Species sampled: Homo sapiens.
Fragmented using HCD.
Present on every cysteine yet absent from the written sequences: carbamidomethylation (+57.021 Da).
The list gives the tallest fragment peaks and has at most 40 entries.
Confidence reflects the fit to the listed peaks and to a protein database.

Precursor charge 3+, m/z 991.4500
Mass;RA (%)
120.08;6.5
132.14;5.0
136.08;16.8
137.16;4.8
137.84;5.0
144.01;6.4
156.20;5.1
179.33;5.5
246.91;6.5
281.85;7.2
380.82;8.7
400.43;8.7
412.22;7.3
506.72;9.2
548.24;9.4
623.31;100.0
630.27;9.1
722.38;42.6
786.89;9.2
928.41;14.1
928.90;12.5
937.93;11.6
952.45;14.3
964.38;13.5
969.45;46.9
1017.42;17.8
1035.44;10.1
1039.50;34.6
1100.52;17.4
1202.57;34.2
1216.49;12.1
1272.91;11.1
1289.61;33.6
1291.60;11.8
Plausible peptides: {"TASYSGAYYAPGYTQTSYSTEVPSTYR isolated at M+1": 0.85}
Theoretical neutral mass: 2970.3196 Da; Matched intensity: 53%; Source protein: BAG family molecular chaperone regulator 4 (BAG4, O95429); Species: Homo sapiens; Order not shown by the fragments: T1-A10, P11-T16, T20-E21, P23-R27
Peak identities: 136.08 -> immonium Y | 623.31 -> y5 | 722.38 -> y6 | 952.45 -> y8 | 1017.42 -> b10-18 | 1035.44 -> b10 | 1039.50 -> y9 | 1202.57 -> y10 | 1289.61 -> y11